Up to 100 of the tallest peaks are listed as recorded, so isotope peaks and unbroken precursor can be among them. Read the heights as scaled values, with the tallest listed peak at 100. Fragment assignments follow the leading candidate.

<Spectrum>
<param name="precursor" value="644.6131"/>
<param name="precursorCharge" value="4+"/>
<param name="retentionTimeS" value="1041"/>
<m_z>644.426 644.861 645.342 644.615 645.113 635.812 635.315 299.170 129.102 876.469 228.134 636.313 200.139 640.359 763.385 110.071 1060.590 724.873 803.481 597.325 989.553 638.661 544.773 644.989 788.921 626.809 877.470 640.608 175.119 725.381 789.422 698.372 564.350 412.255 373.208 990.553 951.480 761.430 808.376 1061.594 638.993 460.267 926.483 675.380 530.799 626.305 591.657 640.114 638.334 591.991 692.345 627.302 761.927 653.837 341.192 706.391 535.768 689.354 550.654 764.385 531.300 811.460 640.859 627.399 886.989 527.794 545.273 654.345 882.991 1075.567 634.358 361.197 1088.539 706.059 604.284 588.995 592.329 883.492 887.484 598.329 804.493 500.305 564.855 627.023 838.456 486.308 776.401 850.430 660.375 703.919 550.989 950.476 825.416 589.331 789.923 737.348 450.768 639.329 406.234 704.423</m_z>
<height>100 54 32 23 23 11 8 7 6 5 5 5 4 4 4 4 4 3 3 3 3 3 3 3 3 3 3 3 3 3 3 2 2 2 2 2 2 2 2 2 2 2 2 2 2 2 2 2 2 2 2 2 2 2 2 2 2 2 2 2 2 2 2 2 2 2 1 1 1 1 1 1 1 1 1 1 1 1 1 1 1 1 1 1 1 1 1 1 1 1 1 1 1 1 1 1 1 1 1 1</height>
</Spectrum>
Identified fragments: 175.119 (y1) | 361.197 (y2) | 460.267 (y3) | 597.325 (y4) | 299.170 (y4++) | 698.372 (y5) | 811.460 (y6) | 406.234 (y6++) | 926.483 (y7) | 527.794 (y8++) | 653.837 (y10++) | 689.354 (y11++) | 724.873 (y12++) | 788.921 (y13++) | 838.456 (y14++) | 886.989 (y15++) | 591.657 (y15+++) | 634.358 (y16+++) | 675.380 (b5) | 803.481 (b6) | 450.768 (b7++) | 500.305 (b8++) | 564.350 (b9++) | 703.919 (b12++) | 761.430 (b13++) | 550.654 (b14+++) | 882.991 (b15++) | 588.995 (b15+++) | 660.375 (b17+++) | 706.059 (b18+++) | 640.114 (precursor-H2O++++) | 640.359 (precursor-NH3++++) | 644.615 (precursor++++) | 200.139 (int. KA) | 110.071 (H immonium) | 550.989 (b14+++ isotope) | 564.855 (b9++ isotope) | 589.331 (b15+++ isotope) | 591.991 (y15+++ isotope) | 592.329 (y15+++ 2nd isotope) | 598.329 (y4 isotope) | 640.608 (precursor-NH3++++ isotope) | 640.859 (precursor-NH3++++ 2nd isotope) | 644.861 (precursor++++ isotope) | 645.113 (precursor++++ 2nd isotope) | 704.423 (b12++ isotope) | 706.391 (b18+++ isotope) | 725.381 (y12++ isotope) | 761.927 (b13++ isotope) | 789.422 (y13++ isotope) | 789.923 (y13++ 2nd isotope) | 883.492 (b15++ isotope) | 887.484 (y15++ isotope)
Peptide candidates:
1. IYRLEKPVKAAHDKDLTHVWR | near certain, 99%
Calculated mass: 2574.4183 Da
Error: +1.9 ppm
Intensity explained: 45%
Bonds covered: 16 of 20
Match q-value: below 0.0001
Organism: Akkermansia muciniphila
Observed mass: 2574.423 Da

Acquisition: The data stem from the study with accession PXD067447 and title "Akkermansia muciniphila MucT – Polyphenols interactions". The material is from Akkermansia muciniphila ATCC BAA-835. Experimental condition: strain: MucT (ATCC BAA-835); material: cells; medium: basal medium; treatment: vehicle control; time: 21 h. The digest was prepared with trypsin. Instrument: Orbitrap Exploris 480, HCD.